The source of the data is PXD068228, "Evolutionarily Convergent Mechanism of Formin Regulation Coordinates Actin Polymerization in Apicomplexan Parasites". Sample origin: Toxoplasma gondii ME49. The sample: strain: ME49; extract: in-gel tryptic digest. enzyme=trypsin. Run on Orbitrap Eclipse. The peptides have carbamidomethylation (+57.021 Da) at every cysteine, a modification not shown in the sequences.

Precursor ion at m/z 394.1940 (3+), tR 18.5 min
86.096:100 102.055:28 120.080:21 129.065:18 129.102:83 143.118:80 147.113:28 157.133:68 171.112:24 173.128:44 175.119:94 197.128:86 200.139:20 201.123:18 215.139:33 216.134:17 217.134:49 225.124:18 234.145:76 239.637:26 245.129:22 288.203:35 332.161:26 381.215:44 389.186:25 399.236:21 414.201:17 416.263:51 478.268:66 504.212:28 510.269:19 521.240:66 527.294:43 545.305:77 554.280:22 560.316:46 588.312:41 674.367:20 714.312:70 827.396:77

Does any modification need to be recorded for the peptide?
Nope.

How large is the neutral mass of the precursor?
By the relation M = (m/z − 1.00728) × 3, M is 1179.560 Da.

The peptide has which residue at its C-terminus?
It is lysine (K).

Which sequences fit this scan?
KMEDQAPFSK (very high)

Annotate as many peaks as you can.
y1-H2O+ (129.102); y2+ (234.145); y4+ (478.268); y3+ (381.215); b4+ (504.212); y1+ (147.113); immonium E (102.055); y4++ (239.637); b3+ (389.186); immonium F (120.080); y2-H2O+ (216.134)

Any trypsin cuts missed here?
1, after K1.